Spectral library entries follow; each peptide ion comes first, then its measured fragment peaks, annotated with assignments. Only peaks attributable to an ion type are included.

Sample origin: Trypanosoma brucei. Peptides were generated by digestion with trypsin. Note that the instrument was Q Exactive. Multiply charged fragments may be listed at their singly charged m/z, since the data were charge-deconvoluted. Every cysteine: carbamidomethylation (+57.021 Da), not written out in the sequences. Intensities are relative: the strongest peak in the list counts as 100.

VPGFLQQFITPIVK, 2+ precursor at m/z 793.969
120.081 43 imm. F
129.103 30 y1-H2O
130.086 21 y1-NH3
147.113 42 y1
155.082 19 int PG
169.134 22 a2
183.149 25 int PI-CO
197.129 23 b2
211.144 19 int PI
215.139 16 int IT
246.182 33 y2
302.150 48 int PGF
310.213 13 int PIV
415.234 23 int PGFL
456.320 69 y4
557.371 12 y5
670.452 15 y6
817.509 18 y7
945.568 13 y8
1073.634 22 y9
1131.616 8 b10
1186.707 11 y10
1487.863 100 y13
Confidence: 99%

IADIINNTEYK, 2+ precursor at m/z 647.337
129.103 11 y1-H2O
130.087 7 y1-NH3
136.076 11 imm. Y
147.113 10 y1
157.134 54 a2
185.129 42 b2
187.072 3 int AD
201.124 26 int DI-CO
229.094 5 int NN
229.119 9 int DI
300.156 100 b3
310.177 18 y2
385.245 24 a4
413.241 14 b4
421.208 6 y3-H2O
439.221 7 y3
459.183 5 int NNTE
540.267 12 y4
654.311 15 y5
751.328 9 y6-NH3
768.354 60 y6
864.413 7 y7-NH3
881.439 75 y7
994.521 20 y8
1092.526 6 y9-NH3
1109.550 54 y9
1180.586 32 y10
Confidence: 99%

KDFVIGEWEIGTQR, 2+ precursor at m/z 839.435
101.072 7 imm. Q
102.056 5 imm. E
120.081 13 imm. F
159.092 8 imm. W
171.113 6 int IG
175.119 16 y1
226.119 12 b2-H2O
227.103 6 b2-NH3
244.129 18 b2
263.103 5 int DF
362.172 6 int DFV
391.200 11 b3
461.248 13 y4
462.272 9 a4
490.266 15 b4
574.335 10 y5
575.353 10 a5
603.349 11 b5
703.374 7 y6
789.418 5 b7
889.453 23 y7
1018.495 12 y8
1075.519 100 y9
1188.604 60 y10
1677.860 87 p
Confidence: 99%

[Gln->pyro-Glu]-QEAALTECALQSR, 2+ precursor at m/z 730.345
158.092 20 y1-NH3
175.119 26 y1
215.139 13 int LT
262.152 13 y2
284.125 9 a3
312.119 72 b3
355.161 24 a4
383.156 70 b4
390.211 20 y3
496.241 9 b5
503.295 16 y4
574.334 10 y5
579.281 11 b6-H2O
597.290 8 b6
734.362 45 y6
863.405 48 y7
964.452 100 y8
1077.542 34 y9
Confidence: 99%